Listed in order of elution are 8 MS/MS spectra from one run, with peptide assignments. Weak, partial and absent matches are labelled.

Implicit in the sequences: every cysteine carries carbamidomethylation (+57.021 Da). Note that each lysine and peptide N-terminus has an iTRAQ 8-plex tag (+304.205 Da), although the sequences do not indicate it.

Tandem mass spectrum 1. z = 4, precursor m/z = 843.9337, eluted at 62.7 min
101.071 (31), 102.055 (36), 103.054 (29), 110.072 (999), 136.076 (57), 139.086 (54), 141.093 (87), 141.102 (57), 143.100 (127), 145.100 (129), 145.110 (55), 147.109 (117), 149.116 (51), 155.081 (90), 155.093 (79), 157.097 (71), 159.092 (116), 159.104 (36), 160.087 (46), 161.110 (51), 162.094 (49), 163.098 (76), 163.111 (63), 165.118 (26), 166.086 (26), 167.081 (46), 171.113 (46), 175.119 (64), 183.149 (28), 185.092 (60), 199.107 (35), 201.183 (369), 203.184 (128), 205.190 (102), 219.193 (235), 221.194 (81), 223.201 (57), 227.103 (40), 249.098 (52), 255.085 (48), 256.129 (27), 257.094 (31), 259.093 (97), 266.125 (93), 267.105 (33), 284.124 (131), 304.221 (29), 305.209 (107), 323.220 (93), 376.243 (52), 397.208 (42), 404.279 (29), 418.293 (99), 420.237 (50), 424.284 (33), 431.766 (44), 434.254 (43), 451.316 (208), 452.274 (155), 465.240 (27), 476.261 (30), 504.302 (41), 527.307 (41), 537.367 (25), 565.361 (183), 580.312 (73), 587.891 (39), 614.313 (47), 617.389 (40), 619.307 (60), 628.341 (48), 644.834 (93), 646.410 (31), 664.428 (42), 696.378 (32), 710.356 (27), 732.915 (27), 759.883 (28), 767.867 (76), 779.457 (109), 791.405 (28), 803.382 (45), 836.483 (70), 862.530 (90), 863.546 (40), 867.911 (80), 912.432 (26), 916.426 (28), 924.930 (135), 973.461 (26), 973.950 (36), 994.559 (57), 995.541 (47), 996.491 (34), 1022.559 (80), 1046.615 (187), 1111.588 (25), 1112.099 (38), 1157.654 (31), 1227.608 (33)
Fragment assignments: 101.071 -> immonium Q | 102.055 -> immonium E | 110.072 -> immonium H | 159.092 -> immonium W | 424.284 -> a1 | 431.766 -> y5++ | 451.316 -> y1 | 452.274 -> b1 | 476.261 -> int PLHQ | 537.367 -> a2 | 565.361 -> b2 | 580.312 -> b7++ | 644.834 -> b8++ | 646.410 -> b3-H2O | 664.428 -> b3 | 710.356 -> b9++ | 767.867 -> b10++ | 779.457 -> b4 | 803.382 -> b11++ | 836.483 -> b5 | 862.530 -> y5 | 867.911 -> b12++ | 916.426 -> b13-NH3++ | 924.930 -> b13++ | 973.461 -> b14++ | 994.559 -> a6 | 1022.559 -> b6 | 1046.615 -> y7 | 1157.654 -> y8-NH3
Possible peptides: {"FIVDGWHEMDAENPLHQPSPSLNK as its M+3 isotope": "95%"}
Neutral mass: 3371.706 Da (M+3 peak)
Order not shown by the fragments: L15-Q17, P18-S19, P20-N23

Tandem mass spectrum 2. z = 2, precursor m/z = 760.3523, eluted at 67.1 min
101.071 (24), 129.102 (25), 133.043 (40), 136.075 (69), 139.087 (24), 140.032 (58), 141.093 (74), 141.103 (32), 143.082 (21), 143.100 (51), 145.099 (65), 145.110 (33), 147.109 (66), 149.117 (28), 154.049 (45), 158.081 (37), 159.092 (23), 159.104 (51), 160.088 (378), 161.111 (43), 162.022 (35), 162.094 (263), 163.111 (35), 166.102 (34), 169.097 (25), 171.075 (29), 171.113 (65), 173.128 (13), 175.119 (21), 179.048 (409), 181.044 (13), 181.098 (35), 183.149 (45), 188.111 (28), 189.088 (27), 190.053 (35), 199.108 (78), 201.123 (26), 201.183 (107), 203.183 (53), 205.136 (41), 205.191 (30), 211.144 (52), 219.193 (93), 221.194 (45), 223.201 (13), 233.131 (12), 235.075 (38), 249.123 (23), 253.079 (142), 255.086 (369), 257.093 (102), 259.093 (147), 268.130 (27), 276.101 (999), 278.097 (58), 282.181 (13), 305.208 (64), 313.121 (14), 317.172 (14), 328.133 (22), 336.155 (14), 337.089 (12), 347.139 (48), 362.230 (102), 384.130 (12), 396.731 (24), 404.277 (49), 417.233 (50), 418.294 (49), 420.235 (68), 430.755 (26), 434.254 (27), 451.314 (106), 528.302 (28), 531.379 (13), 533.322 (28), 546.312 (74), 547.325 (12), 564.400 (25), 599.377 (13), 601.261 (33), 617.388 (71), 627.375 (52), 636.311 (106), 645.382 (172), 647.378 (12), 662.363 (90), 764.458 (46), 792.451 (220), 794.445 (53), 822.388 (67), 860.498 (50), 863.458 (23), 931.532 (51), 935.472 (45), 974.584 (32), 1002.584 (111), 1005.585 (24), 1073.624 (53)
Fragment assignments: no assignments
Possible peptides: no reliable match
Neutral mass: 1518.690 Da

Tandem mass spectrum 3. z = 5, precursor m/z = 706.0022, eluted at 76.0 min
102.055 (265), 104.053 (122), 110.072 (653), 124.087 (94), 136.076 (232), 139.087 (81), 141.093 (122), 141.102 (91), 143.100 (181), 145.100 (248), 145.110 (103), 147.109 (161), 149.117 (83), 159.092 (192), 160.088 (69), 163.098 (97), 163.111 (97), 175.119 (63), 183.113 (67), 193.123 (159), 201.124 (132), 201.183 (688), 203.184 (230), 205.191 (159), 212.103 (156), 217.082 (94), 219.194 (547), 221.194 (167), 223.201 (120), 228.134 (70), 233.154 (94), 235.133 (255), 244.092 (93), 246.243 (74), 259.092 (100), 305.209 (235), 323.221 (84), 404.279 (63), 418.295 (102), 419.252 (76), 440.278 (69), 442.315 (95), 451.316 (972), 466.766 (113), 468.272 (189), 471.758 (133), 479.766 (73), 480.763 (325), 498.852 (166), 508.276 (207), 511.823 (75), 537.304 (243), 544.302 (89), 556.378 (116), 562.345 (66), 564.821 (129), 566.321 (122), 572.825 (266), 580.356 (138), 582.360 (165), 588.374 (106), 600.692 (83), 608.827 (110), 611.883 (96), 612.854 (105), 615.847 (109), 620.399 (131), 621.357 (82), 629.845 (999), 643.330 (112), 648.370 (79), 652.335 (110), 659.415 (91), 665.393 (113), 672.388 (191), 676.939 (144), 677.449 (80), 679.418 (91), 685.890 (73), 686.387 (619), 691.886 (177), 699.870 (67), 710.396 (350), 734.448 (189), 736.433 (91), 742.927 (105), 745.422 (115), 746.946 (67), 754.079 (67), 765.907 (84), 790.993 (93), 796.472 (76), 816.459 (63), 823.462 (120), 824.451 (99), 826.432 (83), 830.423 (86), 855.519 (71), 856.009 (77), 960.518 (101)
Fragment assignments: 102.055 -> immonium E | 110.072 -> immonium H | 419.252 -> b1 | 442.315 -> y2++ | 451.316 -> y1 | 471.758 -> b6-H2O++ | 480.763 -> b6++ | 498.852 -> y3++ | 537.304 -> b7++ | 556.378 -> y4++ | 566.321 -> b2 | 572.825 -> b8++ | 611.883 -> y5-NH3++ | 620.399 -> y5++ | 629.845 -> b9++ | 648.370 -> b3-NH3 | 665.393 -> b3 | 676.939 -> y6++ | 686.387 -> b10++ | 734.448 -> y7++ | 736.433 -> b4 | 742.927 -> b11++ | 790.993 -> y8++ | 823.462 -> b5 | 855.519 -> y9++ | 960.518 -> b6
Possible peptides: {"NFVASHIANILNSEELDIQDLKK as its M+2 isotope": "90%", "NFVASHIANILN[+0.9840]SEELDIQDLKK as its M+1 isotope": "5%"}
Either deamidation, or the instrument picked a heavier isotope.
Neutral mass: 3524.975 Da (M+2 peak)
Order not shown by the fragments: N12-E14

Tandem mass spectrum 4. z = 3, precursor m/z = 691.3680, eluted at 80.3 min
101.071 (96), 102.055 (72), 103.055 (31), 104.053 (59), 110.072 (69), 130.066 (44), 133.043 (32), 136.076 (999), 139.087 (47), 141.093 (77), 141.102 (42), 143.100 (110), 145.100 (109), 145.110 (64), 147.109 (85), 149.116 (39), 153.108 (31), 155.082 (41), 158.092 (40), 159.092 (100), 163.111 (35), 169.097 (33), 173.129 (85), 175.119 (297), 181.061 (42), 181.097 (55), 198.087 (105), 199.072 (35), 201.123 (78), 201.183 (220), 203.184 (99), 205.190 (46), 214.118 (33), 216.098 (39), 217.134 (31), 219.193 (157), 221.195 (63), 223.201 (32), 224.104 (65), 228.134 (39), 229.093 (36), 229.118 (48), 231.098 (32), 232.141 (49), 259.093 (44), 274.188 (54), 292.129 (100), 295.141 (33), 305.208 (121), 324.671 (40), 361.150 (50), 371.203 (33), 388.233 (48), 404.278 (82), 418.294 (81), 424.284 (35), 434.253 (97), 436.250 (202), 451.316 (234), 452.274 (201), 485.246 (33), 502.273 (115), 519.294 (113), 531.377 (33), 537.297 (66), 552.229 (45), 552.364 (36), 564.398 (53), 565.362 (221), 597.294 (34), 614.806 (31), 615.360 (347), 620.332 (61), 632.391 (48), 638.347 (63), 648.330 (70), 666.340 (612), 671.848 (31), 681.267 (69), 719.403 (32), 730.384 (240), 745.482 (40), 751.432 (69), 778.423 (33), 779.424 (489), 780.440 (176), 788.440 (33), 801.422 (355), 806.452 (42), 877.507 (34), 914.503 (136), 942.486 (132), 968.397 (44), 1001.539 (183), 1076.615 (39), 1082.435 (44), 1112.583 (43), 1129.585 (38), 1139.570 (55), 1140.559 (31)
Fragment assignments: 101.071 -> immonium Q | 102.055 -> immonium E | 104.053 -> immonium M | 136.076 -> immonium Y | 158.092 -> y1-NH3 | 173.129 -> int SL-CO | 175.119 -> y1 | 198.087 -> int QS-H2O | 201.123 -> int SL | 214.118 -> int NV | 216.098 -> int QS | 228.134 -> int LN | 229.093 -> int NN | 229.118 -> int DL | 231.098 -> int TE | 274.188 -> y2 | 292.129 -> int YQ | 371.203 -> y3-NH3 | 388.233 -> y3 | 436.250 -> b1 | 485.246 -> y4-NH3 | 502.273 -> y4 | 519.294 -> b2-H2O | 537.297 -> b2 | 615.360 -> y5 | 638.347 -> a3 | 648.330 -> b3-H2O | 666.340 -> b3 | 730.384 -> y6 | 751.432 -> a4 | 779.424 -> b4 | 801.422 -> y7 | 914.503 -> y8 | 942.486 -> b5 | 1001.539 -> y9 | 1112.583 -> y10-NH3 | 1129.585 -> y10 | 1139.570 -> b7-H2O | 1140.559 -> b7-NH3
Possible peptides: {"MTELYQSLADLNNVR as its M+1 isotope": "99%"}
Neutral mass: 2071.082 Da (M+1 peak)
Order not shown by the fragments: none

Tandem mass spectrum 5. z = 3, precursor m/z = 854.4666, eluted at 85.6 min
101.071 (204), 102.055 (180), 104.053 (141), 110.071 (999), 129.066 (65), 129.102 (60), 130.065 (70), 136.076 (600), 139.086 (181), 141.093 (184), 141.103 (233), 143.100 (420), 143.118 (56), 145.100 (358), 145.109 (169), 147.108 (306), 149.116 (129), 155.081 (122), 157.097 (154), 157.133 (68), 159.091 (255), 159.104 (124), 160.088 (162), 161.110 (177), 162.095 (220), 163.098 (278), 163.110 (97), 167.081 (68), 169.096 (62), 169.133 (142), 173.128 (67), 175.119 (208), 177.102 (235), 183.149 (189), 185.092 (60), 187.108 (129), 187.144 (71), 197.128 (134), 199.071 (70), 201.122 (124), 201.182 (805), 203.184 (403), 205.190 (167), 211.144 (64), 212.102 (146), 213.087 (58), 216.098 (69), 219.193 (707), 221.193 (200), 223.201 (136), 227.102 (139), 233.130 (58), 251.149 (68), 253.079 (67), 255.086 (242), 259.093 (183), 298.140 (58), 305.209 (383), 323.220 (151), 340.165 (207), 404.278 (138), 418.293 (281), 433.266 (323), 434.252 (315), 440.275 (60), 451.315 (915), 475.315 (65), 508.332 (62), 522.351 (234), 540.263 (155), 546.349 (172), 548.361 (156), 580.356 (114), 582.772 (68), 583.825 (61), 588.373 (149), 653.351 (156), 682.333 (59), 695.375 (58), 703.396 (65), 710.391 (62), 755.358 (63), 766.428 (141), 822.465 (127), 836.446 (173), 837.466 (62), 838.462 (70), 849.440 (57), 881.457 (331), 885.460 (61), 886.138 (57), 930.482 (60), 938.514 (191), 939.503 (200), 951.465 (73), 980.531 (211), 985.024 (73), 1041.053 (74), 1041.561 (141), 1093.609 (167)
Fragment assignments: 101.071 -> immonium Q | 102.055 -> immonium E | 110.071 -> immonium H | 136.076 -> immonium Y | 175.119 -> y1 | 305.209 -> tag ion | 433.266 -> b1 | 540.263 -> y4 | 546.349 -> b2 | 653.351 -> y5 | 766.428 -> b4 | 837.466 -> y7 | 881.457 -> b5 | 938.514 -> y8 | 980.531 -> b6 | 1093.609 -> b7
Possible peptides: {"QIGYDVLAEDTITALLHNNR as its M+1 isotope": "80%", "another sequence or form": "20%"}
Neutral mass: 2560.378 Da (M+1 peak)

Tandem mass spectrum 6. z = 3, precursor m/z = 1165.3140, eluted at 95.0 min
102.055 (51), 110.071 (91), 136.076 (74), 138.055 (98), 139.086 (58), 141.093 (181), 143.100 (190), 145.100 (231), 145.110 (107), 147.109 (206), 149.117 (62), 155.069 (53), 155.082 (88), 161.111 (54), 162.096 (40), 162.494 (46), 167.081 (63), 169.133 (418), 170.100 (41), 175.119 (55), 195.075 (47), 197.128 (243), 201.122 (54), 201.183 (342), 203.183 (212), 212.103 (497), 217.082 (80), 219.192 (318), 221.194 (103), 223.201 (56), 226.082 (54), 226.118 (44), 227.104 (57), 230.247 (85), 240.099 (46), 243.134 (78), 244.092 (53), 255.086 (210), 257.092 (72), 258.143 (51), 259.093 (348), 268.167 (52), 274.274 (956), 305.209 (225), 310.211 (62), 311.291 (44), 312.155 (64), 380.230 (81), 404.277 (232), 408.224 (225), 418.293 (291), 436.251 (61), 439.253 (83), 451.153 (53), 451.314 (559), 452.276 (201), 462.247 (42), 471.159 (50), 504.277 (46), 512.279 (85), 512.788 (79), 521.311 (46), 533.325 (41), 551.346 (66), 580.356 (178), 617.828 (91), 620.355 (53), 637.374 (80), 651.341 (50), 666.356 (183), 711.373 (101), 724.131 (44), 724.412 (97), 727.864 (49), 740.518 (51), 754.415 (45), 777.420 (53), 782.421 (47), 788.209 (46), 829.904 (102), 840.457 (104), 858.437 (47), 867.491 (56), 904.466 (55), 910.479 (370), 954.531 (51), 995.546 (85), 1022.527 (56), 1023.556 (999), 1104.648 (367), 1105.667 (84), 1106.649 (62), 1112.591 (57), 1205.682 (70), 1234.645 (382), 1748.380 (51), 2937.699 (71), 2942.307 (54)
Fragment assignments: 102.055 -> immonium E | 258.143 -> int LSG | 305.209 -> tag ion | 310.211 -> int PVL | 408.224 -> int PNPV | 439.253 -> int PVLE | 451.314 -> y1 | 452.276 -> b1 | 533.325 -> b2-H2O | 551.346 -> b2 | 580.356 -> y2 | 620.355 -> y3-NH3 | 637.374 -> y3 | 711.373 -> b3 | 724.412 -> y4 | 754.415 -> a4 | 782.421 -> b4 | 910.479 -> b5 | 1023.556 -> b6 | 1104.648 -> y8 | 1205.682 -> y9 | 1234.645 -> b8
Possible peptides: {"FVCAQLPNPVLESISVIDTPGILSGEK as its M+2 isotope": "99%"}
Neutral mass: 3492.920 Da (M+2 peak)
Order not shown by the fragments: P7-N8, P9-D18, P20-L23

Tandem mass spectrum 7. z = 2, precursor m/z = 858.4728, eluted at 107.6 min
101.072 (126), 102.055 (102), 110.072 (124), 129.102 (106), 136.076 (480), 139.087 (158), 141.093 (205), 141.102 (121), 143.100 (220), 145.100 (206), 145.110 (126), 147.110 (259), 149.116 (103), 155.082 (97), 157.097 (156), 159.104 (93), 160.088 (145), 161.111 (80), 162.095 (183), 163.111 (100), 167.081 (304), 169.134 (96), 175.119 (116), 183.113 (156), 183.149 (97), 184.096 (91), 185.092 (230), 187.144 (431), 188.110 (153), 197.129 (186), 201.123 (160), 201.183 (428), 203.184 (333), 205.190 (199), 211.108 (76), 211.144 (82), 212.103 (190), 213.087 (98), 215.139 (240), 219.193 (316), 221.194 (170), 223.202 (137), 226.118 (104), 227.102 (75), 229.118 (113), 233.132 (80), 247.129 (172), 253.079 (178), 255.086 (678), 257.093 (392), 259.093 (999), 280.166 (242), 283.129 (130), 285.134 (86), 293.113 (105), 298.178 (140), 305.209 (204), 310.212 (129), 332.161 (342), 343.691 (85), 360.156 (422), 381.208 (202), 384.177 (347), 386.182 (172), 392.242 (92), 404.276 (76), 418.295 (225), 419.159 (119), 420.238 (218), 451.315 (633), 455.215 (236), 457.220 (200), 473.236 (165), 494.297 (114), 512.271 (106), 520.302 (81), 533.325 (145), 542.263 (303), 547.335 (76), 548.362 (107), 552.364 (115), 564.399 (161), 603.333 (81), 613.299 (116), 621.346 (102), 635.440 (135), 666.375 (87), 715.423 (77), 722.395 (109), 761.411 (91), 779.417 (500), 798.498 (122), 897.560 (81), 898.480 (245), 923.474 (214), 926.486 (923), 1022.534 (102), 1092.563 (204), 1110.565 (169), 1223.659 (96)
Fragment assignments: 101.072 -> immonium Q | 305.209 -> tag ion | 392.242 -> b1 | 520.302 -> b2 | 603.333 -> b3-H2O | 621.346 -> b3 | 722.395 -> b4 | 761.411 -> b5-H2O | 779.417 -> b5 | 926.486 -> b6 | 1092.563 -> b8-H2O | 1110.565 -> b8 | 1223.659 -> b9
Possible peptides: {"SQTTGFPSLITIF": "80%", "another sequence or form": "20%"}
Neutral mass: 1714.931 Da

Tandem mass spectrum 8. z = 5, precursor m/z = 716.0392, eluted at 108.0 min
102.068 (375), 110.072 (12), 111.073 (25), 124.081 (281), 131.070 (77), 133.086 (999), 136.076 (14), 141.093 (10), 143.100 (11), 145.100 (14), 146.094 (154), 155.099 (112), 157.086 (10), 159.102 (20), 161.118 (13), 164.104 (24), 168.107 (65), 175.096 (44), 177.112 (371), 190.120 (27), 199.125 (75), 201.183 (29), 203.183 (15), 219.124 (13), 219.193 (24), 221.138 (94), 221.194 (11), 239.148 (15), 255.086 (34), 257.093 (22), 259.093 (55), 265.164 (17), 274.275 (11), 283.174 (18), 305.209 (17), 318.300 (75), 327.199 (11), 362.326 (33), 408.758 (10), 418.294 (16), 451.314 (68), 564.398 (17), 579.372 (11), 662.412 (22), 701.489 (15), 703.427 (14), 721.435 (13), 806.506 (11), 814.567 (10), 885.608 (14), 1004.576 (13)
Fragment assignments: 451.314 -> y1 | 564.398 -> y2 | 662.412 -> y3-NH3 | 701.489 -> b4 | 703.427 -> b11+++
Possible peptides: {"AVLIDKDQSPKWKPADLK as its M+3 isotope": "45%", "another sequence or form": "55%"}
Neutral mass: 3575.160 Da (M+3 peak)

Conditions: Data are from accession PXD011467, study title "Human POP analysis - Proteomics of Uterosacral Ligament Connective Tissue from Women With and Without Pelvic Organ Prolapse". Organism of origin: Homo sapiens. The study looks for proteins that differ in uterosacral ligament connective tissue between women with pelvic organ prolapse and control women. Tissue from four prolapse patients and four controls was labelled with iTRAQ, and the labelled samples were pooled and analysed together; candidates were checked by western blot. Recorded for this sample: material: uterosacral ligament connective tissue. Digestion protease: trypsin. Data were collected on Q Exactive.